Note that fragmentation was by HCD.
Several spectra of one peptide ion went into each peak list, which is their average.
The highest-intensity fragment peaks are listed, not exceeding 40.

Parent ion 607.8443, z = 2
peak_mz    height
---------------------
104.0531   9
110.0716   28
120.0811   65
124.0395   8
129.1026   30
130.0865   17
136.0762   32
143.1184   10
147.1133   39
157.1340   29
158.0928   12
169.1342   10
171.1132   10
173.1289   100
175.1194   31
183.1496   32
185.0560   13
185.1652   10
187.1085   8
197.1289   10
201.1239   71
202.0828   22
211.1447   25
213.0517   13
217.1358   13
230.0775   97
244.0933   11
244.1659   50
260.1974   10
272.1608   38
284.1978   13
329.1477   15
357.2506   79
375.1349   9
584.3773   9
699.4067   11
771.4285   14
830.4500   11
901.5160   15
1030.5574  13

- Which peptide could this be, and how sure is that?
  #1 SLALMDAGVPIK (99%)

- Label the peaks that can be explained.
  a2 (173.1289), y3 (357.2506), b2 (201.1239), a3 (244.1659), y1 (147.1133), b3 (272.1608), internal PI-CO (183.1496), y1-H2O (129.1026), internal PI (211.1447), y1-NH3 (130.0865), y7 (699.4067), internal DAG (244.0933), y8 (830.4500), internal VP (197.1289), y2 (260.1974), internal VP-CO (169.1342), y6 (584.3773), internal MDAG (375.1349), immonium M (104.0531)

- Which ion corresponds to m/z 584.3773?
  The ion y6 accounts for m/z 584.3773: the last 6 residues (AGVPIK), charge 1+.

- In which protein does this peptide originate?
  Polyribonucleotide nucleotidyltransferase (pnp, P05055), residues 447 to 458.

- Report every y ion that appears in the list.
  y1, y2, y3, y6, y7 and y8.

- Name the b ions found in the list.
  b2 and b3.